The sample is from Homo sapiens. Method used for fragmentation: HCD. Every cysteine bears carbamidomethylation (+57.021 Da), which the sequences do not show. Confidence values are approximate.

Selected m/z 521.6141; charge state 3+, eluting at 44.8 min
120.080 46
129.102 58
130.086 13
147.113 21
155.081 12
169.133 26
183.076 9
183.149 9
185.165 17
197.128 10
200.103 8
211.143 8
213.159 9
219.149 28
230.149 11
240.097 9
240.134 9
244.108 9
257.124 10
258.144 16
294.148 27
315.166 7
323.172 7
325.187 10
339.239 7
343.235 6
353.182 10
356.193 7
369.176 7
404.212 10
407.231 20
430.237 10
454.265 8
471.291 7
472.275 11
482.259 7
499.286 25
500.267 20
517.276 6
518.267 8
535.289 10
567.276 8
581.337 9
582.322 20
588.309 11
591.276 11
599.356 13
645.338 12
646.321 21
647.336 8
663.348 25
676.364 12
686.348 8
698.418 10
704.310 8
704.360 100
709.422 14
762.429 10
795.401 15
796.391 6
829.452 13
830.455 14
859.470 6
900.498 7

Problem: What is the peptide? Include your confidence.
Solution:
1) KEEIFGPVQQIM(ox)K 0.99

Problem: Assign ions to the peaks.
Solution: 120.080 [F immonium], 129.102 [y1-H2O], 130.086 [y1-NH3], 147.113 [y1], 155.081 [int. GP], 169.133 [int. PV-CO], 197.128 [int. PV], 230.149 [a2], 240.134 [b2-H2O], 257.124 [int. QQ], 258.144 [b2], 294.148 [y2], 315.166 [b5-H2O++], 325.187 [int. PVQ], 343.235 [y3-CH4SO], 356.193 [int. VQQ], 369.176 [b3-H2O], 407.231 [y3], 430.237 [y7++], 471.291 [y4-CH4SO], 472.275 [a4], 482.259 [b4-H2O], 500.267 [b4], 517.276 [y4-H2O], 518.267 [y4-NH3], 535.289 [y4], 646.321 [y5-NH3], 647.336 [b5], 663.348 [y5], 676.364 [a6], 686.348 [b6-H2O], 698.418 [y6-CH4SO], 704.360 [b6], 859.470 [y7]

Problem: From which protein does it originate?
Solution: Aldehyde dehydrogenase 1A1 (ALDH1A1, P00352), residues 398 to 410.

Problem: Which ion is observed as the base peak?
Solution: m/z 704.360 represents b6, namely the first 6 residues (KEEIFG), charge 1+.

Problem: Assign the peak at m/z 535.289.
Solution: The ion at m/z 535.289 is y4, corresponding to the last 4 residues (QIMK), charge 1+.